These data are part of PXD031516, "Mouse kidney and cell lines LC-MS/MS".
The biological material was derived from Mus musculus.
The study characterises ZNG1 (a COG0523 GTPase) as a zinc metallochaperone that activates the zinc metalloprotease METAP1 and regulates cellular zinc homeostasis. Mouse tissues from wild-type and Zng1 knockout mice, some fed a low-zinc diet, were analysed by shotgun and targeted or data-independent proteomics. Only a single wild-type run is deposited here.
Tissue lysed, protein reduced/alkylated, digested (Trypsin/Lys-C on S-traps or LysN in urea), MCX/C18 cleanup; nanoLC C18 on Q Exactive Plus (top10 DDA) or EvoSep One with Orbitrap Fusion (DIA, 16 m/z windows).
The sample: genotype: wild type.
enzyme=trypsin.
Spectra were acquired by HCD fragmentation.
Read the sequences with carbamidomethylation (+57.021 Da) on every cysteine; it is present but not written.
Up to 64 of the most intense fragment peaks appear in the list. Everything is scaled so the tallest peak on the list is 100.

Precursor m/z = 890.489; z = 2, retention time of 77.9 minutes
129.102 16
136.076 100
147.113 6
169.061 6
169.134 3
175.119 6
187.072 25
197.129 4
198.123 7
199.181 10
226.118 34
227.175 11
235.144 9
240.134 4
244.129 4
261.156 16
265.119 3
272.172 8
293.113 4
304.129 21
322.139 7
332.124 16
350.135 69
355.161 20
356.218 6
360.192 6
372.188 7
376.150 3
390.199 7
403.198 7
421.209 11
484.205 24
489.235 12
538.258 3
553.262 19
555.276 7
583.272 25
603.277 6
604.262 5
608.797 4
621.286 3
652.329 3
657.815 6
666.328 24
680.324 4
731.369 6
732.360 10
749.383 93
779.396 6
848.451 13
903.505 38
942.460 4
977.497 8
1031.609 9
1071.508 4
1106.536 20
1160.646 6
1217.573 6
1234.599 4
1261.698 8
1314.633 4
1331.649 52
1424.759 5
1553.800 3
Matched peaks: 136.076 imm Y, 175.119 y1, 199.181 a2, 227.175 b2, 356.218 b3, 731.369 b6-H2O, 749.383 b6, 903.505 y7, 1031.609 y8, 1160.646 y9, 1261.698 y10, 1424.759 y11, 1553.800 y12
Leading candidate: LLEYTEKPLYQNLR (very strong, 99%)
Modifications: none
Monoisotopic mass: 1778.9567 Da
Source protein: Serine/threonine-protein kinase VRK1 (Vrk1, Q80X41)